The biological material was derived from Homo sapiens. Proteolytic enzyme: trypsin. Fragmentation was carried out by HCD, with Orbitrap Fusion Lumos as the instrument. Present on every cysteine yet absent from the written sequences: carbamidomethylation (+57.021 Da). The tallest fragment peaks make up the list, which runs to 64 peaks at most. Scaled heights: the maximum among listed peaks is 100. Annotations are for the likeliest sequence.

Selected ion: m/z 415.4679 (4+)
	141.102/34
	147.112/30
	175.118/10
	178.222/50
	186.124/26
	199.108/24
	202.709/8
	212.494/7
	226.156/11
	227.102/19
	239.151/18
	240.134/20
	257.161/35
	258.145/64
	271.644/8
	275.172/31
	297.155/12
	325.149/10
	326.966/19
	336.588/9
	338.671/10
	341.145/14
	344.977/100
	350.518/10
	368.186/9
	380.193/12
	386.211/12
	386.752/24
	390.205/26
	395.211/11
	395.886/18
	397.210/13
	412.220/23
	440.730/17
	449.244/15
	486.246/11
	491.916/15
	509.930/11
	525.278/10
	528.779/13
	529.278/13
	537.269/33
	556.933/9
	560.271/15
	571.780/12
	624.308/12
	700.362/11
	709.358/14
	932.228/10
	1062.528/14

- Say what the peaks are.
  147.112 y1, 275.172 y2, 537.269 y4, 560.271 y8^2, 226.156 b2, 412.220 b4, 440.730 b8^2, 257.161 y2-H2O, 258.145 y2-NH3, 368.186 b7-NH3^2, 341.145 internal-PDQ

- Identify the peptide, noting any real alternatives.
  - KPEGKPDQK[+114.0429]FDQK, 95%

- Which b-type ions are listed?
  b2, b4 and b8.

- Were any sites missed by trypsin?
  None.

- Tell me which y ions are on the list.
  y1, y2, y4 and y8.

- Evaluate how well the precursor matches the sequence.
  The calculated m/z is 415.4679, so the error is +0.1 ppm.